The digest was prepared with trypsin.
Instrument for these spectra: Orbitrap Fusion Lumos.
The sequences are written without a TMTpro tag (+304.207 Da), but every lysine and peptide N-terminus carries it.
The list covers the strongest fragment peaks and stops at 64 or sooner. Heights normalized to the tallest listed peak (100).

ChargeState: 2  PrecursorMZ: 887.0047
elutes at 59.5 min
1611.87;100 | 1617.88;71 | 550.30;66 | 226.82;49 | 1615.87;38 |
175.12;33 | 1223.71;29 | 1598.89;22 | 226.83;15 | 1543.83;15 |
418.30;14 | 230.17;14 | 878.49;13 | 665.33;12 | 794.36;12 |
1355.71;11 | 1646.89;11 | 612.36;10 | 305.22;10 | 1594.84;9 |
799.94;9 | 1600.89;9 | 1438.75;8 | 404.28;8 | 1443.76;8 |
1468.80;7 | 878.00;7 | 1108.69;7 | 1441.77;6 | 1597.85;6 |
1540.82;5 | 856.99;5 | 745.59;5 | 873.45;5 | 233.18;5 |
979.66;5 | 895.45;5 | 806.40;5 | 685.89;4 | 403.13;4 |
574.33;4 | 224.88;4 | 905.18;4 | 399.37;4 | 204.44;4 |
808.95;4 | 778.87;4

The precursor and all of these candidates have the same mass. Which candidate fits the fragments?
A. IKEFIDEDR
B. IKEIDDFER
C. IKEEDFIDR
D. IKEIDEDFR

C
Matched ions (b and y): 7 for A, 7 for B, 12 for C and 7 for D.

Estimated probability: 99%
Peak assignments: 550.30 = y4, 175.12 = y1, 1223.71 = b5, 1598.89 = b8, 418.30 = b1, 878.49 = precursor-NH3++, 665.33 = y5, 794.36 = y6, 1355.71 = y8, 612.36 = b5++, 305.22 = cleaved tag, 799.94 = b8++, 878.00 = precursor-H2O++, 1108.69 = b4, 685.89 = b6++